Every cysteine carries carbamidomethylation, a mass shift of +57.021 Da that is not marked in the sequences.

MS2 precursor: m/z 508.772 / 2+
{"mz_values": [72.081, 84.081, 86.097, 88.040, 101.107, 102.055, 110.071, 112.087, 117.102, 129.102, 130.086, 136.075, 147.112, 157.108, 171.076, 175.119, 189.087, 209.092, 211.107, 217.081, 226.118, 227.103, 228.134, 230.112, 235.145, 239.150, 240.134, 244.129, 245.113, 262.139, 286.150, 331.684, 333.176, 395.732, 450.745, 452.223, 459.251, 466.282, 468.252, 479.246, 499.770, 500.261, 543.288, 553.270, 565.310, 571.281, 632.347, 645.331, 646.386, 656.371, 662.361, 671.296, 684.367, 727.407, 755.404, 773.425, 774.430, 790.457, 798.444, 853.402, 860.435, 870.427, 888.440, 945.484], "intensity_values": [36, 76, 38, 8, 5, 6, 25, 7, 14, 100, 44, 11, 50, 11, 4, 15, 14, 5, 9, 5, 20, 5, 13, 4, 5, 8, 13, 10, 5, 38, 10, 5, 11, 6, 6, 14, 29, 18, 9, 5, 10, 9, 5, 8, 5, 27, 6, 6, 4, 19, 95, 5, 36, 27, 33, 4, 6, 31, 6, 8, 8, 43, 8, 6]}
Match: RPETSLADK
ID confidence: 0.99
Other possibilities: n/a
Elemental formula: C42H73N13O16 | Theoretical neutral mass: 1015.5298 Da | Explained intensity: 56% | Backbone bonds with an ion: 5 of 8 | From protein: SHSP domain-containing protein (MEDL_36713, A0A8S3SYN5) | Location: 54-62 | Protein's organism: Mytilus edulis | Order not fixed by the main ion series: P2-S5
Explained peaks: immonium K-NH3 (84.08), immonium L/I (86.10), immonium D (88.04), immonium K (101.11), immonium E (102.06), immonium R-NH3 (112.09), y1-H2O (129.10), y1-NH3 (130.09), y1 (147.11), y2-H2O (244.13), y2-NH3 (245.11), y2 (262.14), y3 (333.18), precursor-H2O²⁺ (499.77), precursor-NH3²⁺ (500.26), a5 (543.29), b5-H2O (553.27), b5 (571.28), a6 (656.37), b6 (684.37), a7 (727.41), b7 (755.40), b8-NH3 (853.40), y8 (860.44), b8 (870.43)

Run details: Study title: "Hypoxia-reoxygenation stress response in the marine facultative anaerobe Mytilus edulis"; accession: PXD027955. Origin (species): Mytilus edulis. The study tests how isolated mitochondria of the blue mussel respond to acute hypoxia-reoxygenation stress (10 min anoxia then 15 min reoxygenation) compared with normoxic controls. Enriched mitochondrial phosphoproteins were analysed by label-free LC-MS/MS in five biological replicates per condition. Experimental condition: material: digestive gland mitochondria; extract: phosphoprotein enrichment; treatment: hypoxia-reoxygenation (10 min anoxia, 15 min reoxygenation). The sample was digested using trypsin. Mass spectrometer used: Q Exactive.